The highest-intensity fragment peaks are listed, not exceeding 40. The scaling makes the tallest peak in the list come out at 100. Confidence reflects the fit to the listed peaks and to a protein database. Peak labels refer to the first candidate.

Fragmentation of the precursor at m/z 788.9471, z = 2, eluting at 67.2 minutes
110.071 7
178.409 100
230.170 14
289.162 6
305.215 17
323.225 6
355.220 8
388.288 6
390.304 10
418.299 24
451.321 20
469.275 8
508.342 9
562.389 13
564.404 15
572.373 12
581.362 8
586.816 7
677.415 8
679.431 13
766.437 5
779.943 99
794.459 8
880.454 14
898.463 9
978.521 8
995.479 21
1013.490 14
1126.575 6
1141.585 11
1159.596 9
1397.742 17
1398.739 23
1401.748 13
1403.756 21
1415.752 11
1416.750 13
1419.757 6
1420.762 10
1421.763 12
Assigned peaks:
precursor-H2O^2	779.943
b1	418.299
b5-H2O	995.479
y1	451.321
whole tag	305.215
y2	564.404
b5	1013.490
b4-H2O	880.454
y3	679.431
y6-H2O	1141.585
a1	390.304
y6	1159.596
b4	898.463
y5-H2O	978.521
b2	581.362
y4	794.459
b6	1126.575
Ranked matches:
1. [TMTpro]-LYW[Oxidation]DDLK[TMTpro]	90%
Mods: a TMTpro tag on the N-terminus, oxidation on W3 and a TMTpro tag on K7; Bonds covered: 6 of 6; Taxon: Homo sapiens; Neutral mass: 1575.880 Da; Order taken from the database: none

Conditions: Sample species: Homo sapiens. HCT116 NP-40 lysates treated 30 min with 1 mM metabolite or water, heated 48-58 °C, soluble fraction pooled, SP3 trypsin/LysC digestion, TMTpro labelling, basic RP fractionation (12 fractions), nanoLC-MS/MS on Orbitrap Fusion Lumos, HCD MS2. The sample: strain: HCT116; material: cell lysate; extract: soluble fraction after 48-58 °C heat gradient; multiplexed treatments: water control, O-acetyl-ADP-ribose, ADP-ribose, nicotinamide, NAD, AMP (1 mM each). Proteins were proteolysed with trypsin. The measurements used Orbitrap Fusion Lumos as the mass spectrometer and HCD for fragmentation.